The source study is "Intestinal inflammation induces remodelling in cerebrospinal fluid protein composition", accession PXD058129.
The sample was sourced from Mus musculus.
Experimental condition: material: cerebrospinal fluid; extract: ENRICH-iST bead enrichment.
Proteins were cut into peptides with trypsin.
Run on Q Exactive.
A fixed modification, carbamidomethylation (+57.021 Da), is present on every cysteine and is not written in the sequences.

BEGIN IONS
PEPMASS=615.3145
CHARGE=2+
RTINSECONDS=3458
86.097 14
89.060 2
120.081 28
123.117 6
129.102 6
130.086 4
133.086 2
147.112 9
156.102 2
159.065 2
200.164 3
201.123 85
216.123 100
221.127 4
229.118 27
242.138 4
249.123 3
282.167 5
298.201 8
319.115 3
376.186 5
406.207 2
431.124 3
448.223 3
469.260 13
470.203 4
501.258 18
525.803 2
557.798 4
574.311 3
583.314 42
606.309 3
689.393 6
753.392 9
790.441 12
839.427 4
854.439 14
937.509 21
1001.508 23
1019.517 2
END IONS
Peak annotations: none made
Top hit: unassigned
Neutral mass: 1228.614 Da